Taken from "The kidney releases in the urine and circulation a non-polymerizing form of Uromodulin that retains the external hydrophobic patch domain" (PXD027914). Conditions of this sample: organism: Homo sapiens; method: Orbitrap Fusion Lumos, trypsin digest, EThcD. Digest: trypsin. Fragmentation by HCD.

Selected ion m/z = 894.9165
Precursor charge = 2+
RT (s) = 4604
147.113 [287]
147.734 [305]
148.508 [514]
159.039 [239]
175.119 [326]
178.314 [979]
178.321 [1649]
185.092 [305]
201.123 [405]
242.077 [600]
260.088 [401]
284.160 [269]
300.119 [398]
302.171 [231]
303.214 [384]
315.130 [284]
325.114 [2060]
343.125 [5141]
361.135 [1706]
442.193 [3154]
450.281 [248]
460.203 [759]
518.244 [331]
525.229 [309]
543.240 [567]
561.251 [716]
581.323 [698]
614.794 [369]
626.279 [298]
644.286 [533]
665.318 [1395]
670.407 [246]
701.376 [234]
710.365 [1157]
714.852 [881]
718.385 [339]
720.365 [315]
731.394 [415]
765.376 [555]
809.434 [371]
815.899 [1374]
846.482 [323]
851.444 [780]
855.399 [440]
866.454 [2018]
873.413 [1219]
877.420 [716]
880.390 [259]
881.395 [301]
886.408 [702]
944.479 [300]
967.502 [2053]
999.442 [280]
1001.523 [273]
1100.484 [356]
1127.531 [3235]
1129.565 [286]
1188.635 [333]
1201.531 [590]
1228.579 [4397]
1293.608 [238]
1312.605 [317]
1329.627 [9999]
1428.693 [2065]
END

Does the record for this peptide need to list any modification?
Yes, report carbamylation on the N-terminus and carbamidomethylation on C7.

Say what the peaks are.
y1	147.113
b1	159.039
int. TV	201.123
b2-18	242.077
b2	260.088
int. TTV-18	284.160
int. TTV	302.171
y2	303.214
b3-18	343.125
b3	361.135
b4-18	442.193
y3	450.281
b4	460.203
b5-18	543.240
b5	561.251
y4	581.323
y10(2+)	614.794
b6-18	644.286
y11(2+)	665.318
y5	710.365
y12(2+)	714.852
y13(2+)	765.376
y6	809.434
y14(2+)	815.899
y7	866.454
parent-17(2+)	886.408
y8	967.502
y9	1127.531
y10	1228.579
y11-17	1312.605
y11	1329.627
y12	1428.693

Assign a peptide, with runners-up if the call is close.
(carb)-DTTVTTC(cam)TGVEMFRK
ID confidence: 90%

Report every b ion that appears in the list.
b1, b2, b3, b4 and b5.

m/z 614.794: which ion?
The ion y10(2+) gives the peak at m/z 614.794; it corresponds to the last 10 residues (TCTGVEMFRK), charge 2+.

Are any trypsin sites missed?
Yes: after R14 (1 in all).

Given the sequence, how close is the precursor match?
The calculated m/z is 894.9164, so the error is +0.1 ppm.